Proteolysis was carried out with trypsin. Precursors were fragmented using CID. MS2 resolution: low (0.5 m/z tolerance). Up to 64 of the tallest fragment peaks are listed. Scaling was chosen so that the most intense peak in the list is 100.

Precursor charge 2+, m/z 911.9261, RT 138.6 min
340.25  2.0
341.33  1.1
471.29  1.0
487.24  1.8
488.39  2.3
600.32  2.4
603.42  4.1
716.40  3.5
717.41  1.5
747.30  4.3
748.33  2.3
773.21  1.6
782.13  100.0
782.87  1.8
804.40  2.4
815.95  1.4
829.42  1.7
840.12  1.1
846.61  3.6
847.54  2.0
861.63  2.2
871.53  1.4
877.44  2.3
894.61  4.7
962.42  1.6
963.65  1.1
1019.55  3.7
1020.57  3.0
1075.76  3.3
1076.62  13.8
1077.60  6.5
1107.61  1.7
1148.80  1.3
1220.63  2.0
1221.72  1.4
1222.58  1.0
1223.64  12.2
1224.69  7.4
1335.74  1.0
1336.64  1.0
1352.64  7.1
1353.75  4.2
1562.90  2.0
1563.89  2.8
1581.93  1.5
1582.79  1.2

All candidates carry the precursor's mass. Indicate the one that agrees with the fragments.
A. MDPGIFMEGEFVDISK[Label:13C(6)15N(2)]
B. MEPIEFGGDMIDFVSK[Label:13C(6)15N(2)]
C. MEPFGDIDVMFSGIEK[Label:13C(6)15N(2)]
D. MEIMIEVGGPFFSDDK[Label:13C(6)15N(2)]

MEPIEFGGDMIDFVSK[Label:13C(6)15N(2)], listed as B.

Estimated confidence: 99%
Identified fragments:
340.25 → b3-H2O+
488.39 → y4+
600.32 → b5+
603.42 → y5+
716.40 → y6+
717.41 → y6+ M+1
747.30 → b6+
748.33 → b6+ M+1
782.13 → y14++
804.40 → b7+
846.61 → y15++
847.54 → y7+
1019.55 → y9+
1020.57 → y9+ M+1
1076.62 → y10+
1077.60 → y10+ M+1
1223.64 → y11+
1224.69 → y11+ M+1
1352.64 → y12+
1353.75 → y12+ M+1
1562.90 → y14+